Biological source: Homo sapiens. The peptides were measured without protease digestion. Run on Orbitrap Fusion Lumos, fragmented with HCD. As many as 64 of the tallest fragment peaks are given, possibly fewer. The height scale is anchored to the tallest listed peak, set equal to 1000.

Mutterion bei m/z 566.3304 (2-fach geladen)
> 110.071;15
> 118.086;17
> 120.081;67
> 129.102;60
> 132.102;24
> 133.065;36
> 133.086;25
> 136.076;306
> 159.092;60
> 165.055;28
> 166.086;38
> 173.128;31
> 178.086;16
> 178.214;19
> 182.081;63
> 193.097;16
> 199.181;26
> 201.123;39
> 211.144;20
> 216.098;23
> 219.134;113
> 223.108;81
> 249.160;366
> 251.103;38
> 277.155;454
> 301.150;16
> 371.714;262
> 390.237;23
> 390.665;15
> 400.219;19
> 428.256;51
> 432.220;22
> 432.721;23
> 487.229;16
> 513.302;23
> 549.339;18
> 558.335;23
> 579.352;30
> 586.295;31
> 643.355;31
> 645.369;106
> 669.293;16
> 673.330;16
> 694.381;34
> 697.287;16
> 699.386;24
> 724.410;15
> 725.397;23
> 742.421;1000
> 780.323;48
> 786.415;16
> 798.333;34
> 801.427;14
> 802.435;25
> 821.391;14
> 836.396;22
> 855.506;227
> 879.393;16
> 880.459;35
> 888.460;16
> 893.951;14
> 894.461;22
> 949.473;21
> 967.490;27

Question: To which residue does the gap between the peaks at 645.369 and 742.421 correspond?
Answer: The spacing of 97.052 matches proline (P), whose residue mass is 97.053.

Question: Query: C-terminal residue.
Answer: Valine [V].

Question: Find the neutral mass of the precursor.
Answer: Take the m/z, subtract 1.00728, multiply what remains by 2, and you get 1130.646 Da.

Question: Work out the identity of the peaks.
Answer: y1 (118.086) | y5 (558.335) | y6 (645.369) | y7 (742.421) | y7²⁺ (371.714) | y8 (855.506) | y8²⁺ (428.256) | b2 (277.155) | b3 (390.237) | y7-H2O (724.410) | y7-NH3 (725.397) | a2 (249.160) | internal-LP (211.144) | immonium Y (136.076)

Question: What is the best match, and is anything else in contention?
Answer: YLLPSGRINV
Assignment confidence: very strong, 99%

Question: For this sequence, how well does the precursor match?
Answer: The theoretical m/z is 566.3297, which gives an error of +1.3 ppm.

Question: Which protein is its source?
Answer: Aspartate aminotransferase, cytoplasmic (GOT1, P17174), residues 381 to 390.

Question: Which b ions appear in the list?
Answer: b2 and b3.

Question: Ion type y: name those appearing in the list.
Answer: y1, y5, y6, y7 and y8.